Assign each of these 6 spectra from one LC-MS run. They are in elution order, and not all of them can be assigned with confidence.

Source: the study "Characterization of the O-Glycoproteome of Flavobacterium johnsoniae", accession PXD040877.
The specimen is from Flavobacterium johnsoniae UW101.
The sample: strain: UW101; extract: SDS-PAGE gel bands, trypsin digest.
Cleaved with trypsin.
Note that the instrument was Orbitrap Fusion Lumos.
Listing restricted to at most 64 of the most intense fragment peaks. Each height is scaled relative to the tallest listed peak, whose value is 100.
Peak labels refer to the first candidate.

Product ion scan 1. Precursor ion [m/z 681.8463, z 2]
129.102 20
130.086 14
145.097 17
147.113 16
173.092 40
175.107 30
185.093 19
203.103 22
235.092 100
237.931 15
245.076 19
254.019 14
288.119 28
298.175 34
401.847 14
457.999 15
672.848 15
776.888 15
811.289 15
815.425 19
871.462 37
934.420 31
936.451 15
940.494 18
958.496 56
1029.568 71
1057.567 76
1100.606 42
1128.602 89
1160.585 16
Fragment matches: y2 +TD 235.092 | y9 934.420 | y11 +LI 1160.585 | b2 +TT 203.103 | b8 871.462 | b9 +S 958.496 | b10 +V 1057.567 | b11 +A 1128.602 | y3-18 288.119 | b2-18 185.093 | b3-18 298.175 | b9-18 940.494 | a2 175.107 | a10 1029.568 | a11 1100.606 | internal AT-28 145.097 | internal AT 173.092
Leading candidate: TTLINRGN[Deamidated]SVATD (prob. 75%) or TTLIN[Deamidated]RGNSVATD (prob. 20%)
Observed mass: 1361.678 Da

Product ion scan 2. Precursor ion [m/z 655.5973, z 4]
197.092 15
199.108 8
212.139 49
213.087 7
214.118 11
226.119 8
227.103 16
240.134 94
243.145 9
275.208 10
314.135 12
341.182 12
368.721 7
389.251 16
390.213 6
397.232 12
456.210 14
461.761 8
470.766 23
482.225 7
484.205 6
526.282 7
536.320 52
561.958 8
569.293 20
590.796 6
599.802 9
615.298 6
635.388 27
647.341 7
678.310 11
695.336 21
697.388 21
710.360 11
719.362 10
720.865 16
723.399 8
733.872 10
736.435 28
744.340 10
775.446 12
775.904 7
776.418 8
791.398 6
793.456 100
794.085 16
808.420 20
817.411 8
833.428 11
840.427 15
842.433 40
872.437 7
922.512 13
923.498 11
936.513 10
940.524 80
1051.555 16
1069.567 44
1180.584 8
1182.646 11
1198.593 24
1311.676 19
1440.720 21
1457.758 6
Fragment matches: y2 +KK 275.208 | y3 +N 389.251 | y4 +F 536.320 | y5 +V 635.388 | y6 +T 736.435 | y6^2 368.721 | y7 +G 793.456 | y7^2 397.232 | y8 +F 940.524 | y8^2 470.766 | y9 +E 1069.567 | y10 +L 1182.646 | y13 +SST 1457.758 | y15^2 +PE 842.433 | y15^3 561.958 | y21^3 794.085 | b2 +[Delta:H(2)C(2)]-VN 240.134 | b6 695.336 | b7 +L 808.420 | b8 +K 936.513 | b13^2 719.362 | b14^2 +L 775.904 | b15^2 +E 840.427 | y7-18 775.446 | y8-18 922.512 | y8-17 923.498 | y8-18^2 461.761 | y9-18 1051.555 | y9-18^2 526.282 | y13-17^2 720.865 | y15-18^2 833.428 | b6-17 678.310 | b7-17 791.398 | b13-18^2 710.360 | a2 212.139 | internal PE-28 199.108 | internal PD 213.087 | internal PE 227.103 | internal NK 243.145 | internal PES 314.135 | internal PDK 341.182 | internal FNK 390.213 | internal PDKD 456.210 | internal PDKDL 569.293 | internal PESSTL 615.298 | internal PDKDLK 697.388
Leading candidate: [Delta:H(2)C(2)]-VNPDKDLKPESSTLEFGTVFNKK (prob. 80%)
Observed mass: 2618.360 Da

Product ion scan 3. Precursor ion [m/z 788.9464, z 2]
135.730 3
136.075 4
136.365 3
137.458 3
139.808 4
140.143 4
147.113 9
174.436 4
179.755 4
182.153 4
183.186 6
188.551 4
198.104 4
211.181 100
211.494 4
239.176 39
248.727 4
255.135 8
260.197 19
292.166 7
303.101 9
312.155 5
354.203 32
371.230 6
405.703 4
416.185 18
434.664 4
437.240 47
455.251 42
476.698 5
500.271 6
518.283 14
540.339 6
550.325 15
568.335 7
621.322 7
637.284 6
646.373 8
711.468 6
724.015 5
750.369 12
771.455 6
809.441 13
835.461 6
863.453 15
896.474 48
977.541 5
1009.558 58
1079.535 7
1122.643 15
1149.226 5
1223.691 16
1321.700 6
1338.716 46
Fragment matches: y1 +K 147.113 | y2 +L 260.197 | y4 +EE 518.283 | y5 +K 646.373 | y6 +Y 809.441 | y7 +S 896.474 | y8 +I 1009.558 | y9 +I 1122.643 | y10 +T 1223.691 | y11 +D 1338.716 | b2 +[Delta:H(2)C(2)]-VL 239.176 | b3 +D 354.203 | b4 +T 455.251 | b5 +I 568.335 | y3-18 371.230 | y4-18 500.271 | y11-17 1321.700 | b4-18 437.240 | b5-18 550.325 | a2 211.181 | a5 540.339 | internal YK 292.166 | imm. Y 136.075
Leading candidate: [Delta:H(2)C(2)]-VLDTIISYKEELK (prob. 90%)
PTMs: an acetaldehyde adduct on the N-terminus
Calculated monoisotopic mass: 1575.8760 Da
Observed mass: 1575.878 Da
Order taken from the database: V1-L2

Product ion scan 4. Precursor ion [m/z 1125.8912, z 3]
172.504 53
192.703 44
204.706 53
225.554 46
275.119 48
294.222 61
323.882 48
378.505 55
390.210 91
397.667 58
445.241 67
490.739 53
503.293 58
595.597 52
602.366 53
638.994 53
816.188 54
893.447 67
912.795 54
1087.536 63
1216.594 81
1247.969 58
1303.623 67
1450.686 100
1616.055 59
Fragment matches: y4 390.210 | y5 +L 503.293 | y6 +V 602.366 | y11 1087.536 | y12 +E 1216.594 | y13 +S 1303.623 | y14 +F 1450.686 | b8 893.447
Leading candidate: HITEIANNIITNAAN[Deamidated]YGIFSEANDNAVLSAGR at M+1 (prob. 45%) or HITEIANNIITN[Deamidated]AANYGIFSEANDNAVLSAGR at M+1 (prob. 40%)
Observed mass: 3374.652 Da (M+1 peak)

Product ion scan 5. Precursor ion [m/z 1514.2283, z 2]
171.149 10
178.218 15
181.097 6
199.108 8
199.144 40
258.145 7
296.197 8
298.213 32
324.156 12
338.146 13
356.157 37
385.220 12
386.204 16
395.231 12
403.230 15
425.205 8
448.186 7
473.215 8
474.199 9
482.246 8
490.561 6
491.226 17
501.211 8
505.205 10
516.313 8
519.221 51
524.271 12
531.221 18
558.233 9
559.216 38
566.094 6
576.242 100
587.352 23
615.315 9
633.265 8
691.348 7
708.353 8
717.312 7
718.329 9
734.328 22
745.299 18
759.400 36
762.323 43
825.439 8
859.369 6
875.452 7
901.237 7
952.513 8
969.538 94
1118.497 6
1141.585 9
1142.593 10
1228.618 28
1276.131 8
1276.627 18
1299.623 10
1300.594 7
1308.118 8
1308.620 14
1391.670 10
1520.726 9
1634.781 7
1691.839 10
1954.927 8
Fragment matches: y3 +QQK 403.230 | y4 +I 516.313 | y5 +A 587.352 | y7 +GD 759.400 | y9 +PI 969.538 | y11 +GD 1141.585 | y12 +S 1228.618 | y13 +Y 1391.670 | y14 +E 1520.726 | y18 1954.927 | b4 356.157 | b5 +Y 519.221 | b6 +G 576.242 | b7 +W 762.323 | b8 +P 859.369 | y2-17 258.145 | y3-18 385.220 | y3-17 386.204 | y9-17 952.513 | b4-18 338.146 | b5-18 501.211 | b6-18 558.233 | b6-17 559.216 | b7-17 745.299 | a5 491.226 | a7 734.328 | internal PT-18 181.097 | internal PT 199.108 | y11 13C 1142.593
Leading candidate: [Delta:H(2)C(2)]-AGSNYGWPTITYGIEYSGDPIGDAIQQK (prob. 90%)
PTMs: an acetaldehyde adduct on the N-terminus
Calculated monoisotopic mass: 3026.4298 Da
Observed mass: 3026.442 Da
Order taken from the database: A1-N4, T9-I10, T11-I14, G18-D19, P20-I21, G22-D23, Q26-K28

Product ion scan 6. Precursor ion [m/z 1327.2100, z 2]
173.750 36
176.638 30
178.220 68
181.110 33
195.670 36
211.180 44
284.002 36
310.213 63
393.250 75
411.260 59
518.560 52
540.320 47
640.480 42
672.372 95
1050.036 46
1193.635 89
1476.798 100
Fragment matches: y11 1193.635 | y14 +PSV 1476.798 | b3 +[Delta:H(2)C(2)]-VIA 310.213 | b4 +T 411.260 | b7 +FGG 672.372 | b4-18 393.250 | b5-18 540.320 | a2 211.180
Leading candidate: [Delta:H(2)C(2)]-VIATFGGYAGLTPSVPASTDVITVYK (prob. 40%)
Observed mass: 2652.405 Da